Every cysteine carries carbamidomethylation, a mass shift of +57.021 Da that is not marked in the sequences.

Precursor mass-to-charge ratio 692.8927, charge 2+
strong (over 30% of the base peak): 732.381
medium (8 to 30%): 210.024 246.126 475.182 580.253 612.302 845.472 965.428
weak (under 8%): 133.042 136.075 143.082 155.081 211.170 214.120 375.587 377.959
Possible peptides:
- AAAVNIIPTSTGAAK (0.90)
PTMs: none
Precursor error: -1.0 ppm
Explained intensity: 60%
Bonds covered: 4 of 14
From protein: Glyceraldehyde-3-phosphate dehydrogenase (gapA, A0AAI9EKG6)
Location: 202-216
Neutral mass: 1383.771 Da
What each peak is: 732.38 (y8), 845.47 (y9), 214.12 (b3), 143.08 (b2)

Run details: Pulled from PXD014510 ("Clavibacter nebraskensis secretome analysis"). The sample is from Clavibacter nebraskensis NCPPB 2581. Conditions of this sample: material: bacterial secretome; strain: DOAB232 (weakly aggressive); medium: tomato xylem sap (non-host). Digest: trypsin. Spectra from Q Exactive.